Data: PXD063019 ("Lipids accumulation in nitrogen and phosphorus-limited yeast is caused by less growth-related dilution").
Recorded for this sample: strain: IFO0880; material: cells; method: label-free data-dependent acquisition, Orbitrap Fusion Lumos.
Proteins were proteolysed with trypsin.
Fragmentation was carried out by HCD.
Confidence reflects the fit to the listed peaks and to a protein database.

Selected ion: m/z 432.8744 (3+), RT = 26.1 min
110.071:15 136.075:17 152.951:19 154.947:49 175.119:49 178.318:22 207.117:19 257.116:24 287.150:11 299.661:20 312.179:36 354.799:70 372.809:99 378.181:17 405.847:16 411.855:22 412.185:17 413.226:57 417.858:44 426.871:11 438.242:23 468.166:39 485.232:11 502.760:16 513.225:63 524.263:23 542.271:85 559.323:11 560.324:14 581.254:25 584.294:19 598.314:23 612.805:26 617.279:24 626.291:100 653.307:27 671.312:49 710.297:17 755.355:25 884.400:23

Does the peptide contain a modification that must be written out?
Yes. To report: N-ethylmaleimide on C1.

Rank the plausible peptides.
1. C(nem)RQLEETHR (99%)

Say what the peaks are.
| m/z | ion |
|---|---|
| 175.119 | y1 |
| 312.179 | y2 |
| 413.226 | y3 |
| 207.117 | y3(2+) |
| 542.271 | y4 |
| 671.312 | y5 |
| 513.225 | b3 |
| 257.116 | b3(2+) |
| 755.355 | b5 |
| 378.181 | b5(2+) |
| 884.400 | b6 |
| 524.263 | y4-18 |
| 653.307 | y5-18 |
| 485.232 | a3 |
| 426.871 | prec-18(3+) |
| 110.071 | Imm-H |

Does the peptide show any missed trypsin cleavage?
Uncut after R2; total 1.